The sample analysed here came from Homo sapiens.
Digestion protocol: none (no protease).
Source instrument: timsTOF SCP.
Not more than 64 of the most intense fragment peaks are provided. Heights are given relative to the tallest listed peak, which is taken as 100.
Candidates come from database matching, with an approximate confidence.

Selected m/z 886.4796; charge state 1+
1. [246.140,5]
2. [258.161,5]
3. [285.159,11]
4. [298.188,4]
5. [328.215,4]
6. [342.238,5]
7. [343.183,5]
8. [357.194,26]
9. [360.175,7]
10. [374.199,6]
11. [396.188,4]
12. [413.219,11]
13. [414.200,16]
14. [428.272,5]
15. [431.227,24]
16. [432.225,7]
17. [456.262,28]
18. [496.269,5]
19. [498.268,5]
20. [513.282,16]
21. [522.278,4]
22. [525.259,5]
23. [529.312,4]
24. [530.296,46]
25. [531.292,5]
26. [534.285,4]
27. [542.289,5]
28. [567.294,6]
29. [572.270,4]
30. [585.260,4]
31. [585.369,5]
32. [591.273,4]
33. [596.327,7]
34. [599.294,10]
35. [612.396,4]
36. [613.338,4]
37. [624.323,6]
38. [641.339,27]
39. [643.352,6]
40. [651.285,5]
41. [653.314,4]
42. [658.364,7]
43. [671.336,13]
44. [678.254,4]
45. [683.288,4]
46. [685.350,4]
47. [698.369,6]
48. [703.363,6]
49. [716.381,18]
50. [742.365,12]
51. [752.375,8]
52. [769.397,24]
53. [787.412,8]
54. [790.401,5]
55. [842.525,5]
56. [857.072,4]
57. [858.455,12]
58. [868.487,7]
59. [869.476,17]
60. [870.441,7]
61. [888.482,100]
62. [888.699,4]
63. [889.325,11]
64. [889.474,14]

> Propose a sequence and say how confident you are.
VAWVGQQV (confidence 98%)

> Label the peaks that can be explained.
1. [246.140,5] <y2+>
2. [258.161,5] <?>
3. [285.159,11] <int(VGQ)>
4. [298.188,4] <?>
5. [328.215,4] <?>
6. [342.238,5] <?>
7. [343.183,5] <int(WVG)>
8. [357.194,26] <b3+>
9. [360.175,7] <?>
10. [374.199,6] <y3+>
11. [396.188,4] <?>
12. [413.219,11] <y4-H2O+>
13. [414.200,16] <y4-NH3+>
14. [428.272,5] <a4+>
15. [431.227,24] <y4+>
16. [432.225,7] <y4+ 13C>
17. [456.262,28] <b4+>
18. [496.269,5] <?>
19. [498.268,5] <?>
20. [513.282,16] <b5+>
21. [522.278,4] <?>
22. [525.259,5] <?>
23. [529.312,4] <?>
24. [530.296,46] <y5+>
25. [531.292,5] <y5+ 13C>
26. [534.285,4] <?>
27. [542.289,5] <?>
28. [567.294,6] <?>
29. [572.270,4] <?>
30. [585.260,4] <?>
31. [585.369,5] <?>
32. [591.273,4] <?>
33. [596.327,7] <?>
34. [599.294,10] <?>
35. [612.396,4] <?>
36. [613.338,4] <?>
37. [624.323,6] <b6-NH3+>
38. [641.339,27] <b6+>
39. [643.352,6] <?>
40. [651.285,5] <?>
41. [653.314,4] <?>
42. [658.364,7] <?>
43. [671.336,13] <?>
44. [678.254,4] <?>
45. [683.288,4] <?>
46. [685.350,4] <?>
47. [698.369,6] <?>
48. [703.363,6] <?>
49. [716.381,18] <y6+>
50. [742.365,12] <?>
51. [752.375,8] <b7-NH3+>
52. [769.397,24] <b7+>
53. [787.412,8] <y7+>
54. [790.401,5] <?>
55. [842.525,5] <?>
56. [857.072,4] <?>
57. [858.455,12] <?>
58. [868.487,7] <?>
59. [869.476,17] <?>
60. [870.441,7] <?>
61. [888.482,100] <?>
62. [888.699,4] <?>
63. [889.325,11] <?>
64. [889.474,14] <?>